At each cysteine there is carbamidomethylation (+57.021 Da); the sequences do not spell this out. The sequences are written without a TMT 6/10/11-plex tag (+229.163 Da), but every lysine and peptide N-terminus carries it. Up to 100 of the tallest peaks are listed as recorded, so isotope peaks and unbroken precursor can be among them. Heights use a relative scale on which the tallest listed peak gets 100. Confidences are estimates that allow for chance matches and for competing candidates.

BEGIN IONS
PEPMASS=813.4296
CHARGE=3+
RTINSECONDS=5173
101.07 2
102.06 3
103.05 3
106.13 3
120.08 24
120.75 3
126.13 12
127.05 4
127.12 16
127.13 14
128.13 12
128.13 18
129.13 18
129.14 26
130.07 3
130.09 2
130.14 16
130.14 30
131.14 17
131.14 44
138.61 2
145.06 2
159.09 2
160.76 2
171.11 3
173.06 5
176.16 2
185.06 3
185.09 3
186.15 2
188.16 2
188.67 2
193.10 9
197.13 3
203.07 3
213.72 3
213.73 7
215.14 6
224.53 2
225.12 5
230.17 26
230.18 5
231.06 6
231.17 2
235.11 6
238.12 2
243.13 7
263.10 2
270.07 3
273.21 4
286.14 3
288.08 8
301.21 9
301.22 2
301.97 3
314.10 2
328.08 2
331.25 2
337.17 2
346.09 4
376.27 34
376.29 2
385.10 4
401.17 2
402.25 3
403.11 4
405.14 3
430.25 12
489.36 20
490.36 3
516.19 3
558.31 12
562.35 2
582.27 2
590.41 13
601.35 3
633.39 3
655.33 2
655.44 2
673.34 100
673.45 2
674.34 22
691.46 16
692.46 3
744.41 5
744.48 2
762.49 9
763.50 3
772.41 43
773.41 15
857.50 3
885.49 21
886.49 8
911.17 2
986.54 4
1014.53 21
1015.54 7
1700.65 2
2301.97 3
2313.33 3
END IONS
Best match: AEQDVLELGDDDFATTLK [0.99]
Mods: only the fixed ones
Mass error: +1.6 ppm
Matched intensity: 87%
Bonds covered: 12 of 17
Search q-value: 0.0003
Protein match: Protein disulfide-isomerase (ERp60, Q3YMU0)
Peptide ends: one end was not made by the enzyme
Order not shown by the fragments: L8-F13
Peak identities:
ion	m/z
b4+	673.34
reporter	131.14
b5+	772.41
y1+	376.27
reporter	130.14
reporter	129.14
tag ion	230.17
Imm-F	120.08
b4+ 13C	674.34
b7+	1014.53
b6+	885.49
y2+	489.36
reporter	128.13
reporter	129.13
reporter	131.14
reporter	127.12
reporter	130.14
y4+	691.46
b5+ 13C	773.41
reporter	127.13
y3+	590.41
reporter	128.13
b2+	430.25
reporter	126.13
b3+	558.31
y5+	762.49
b1+	301.21
b6+ 13C	886.49
GDD internal	288.08
LE internal	243.13
b7+ 13C	1015.54
DD internal	231.06
TL internal	215.14
DF-CO internal	235.11
LE-H2O internal	225.12
GD internal	173.06
a5+	744.41
GDDD internal	403.11
DDD internal	346.09
a7+	986.54
a1+	273.21
a2+	402.25
a6+	857.50
LGD internal	286.14
TL-H2O internal	197.13
y5+ 13C	763.50
DD-CO internal	203.07
y4+ 13C	692.46
LG internal	171.11
y2+ 13C	490.36
Imm-E	102.06
tag ion 13C	231.17
GD-CO internal	145.06
Imm-Q	101.07
DF internal	263.10
y4-H2O+	673.45
b4-H2O+	655.33
LGDD internal	401.17
y5-H2O+	744.48

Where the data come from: The sample originates from Drosophila melanogaster. Digestion was done with trypsin. Precursor fragmentation: HCD.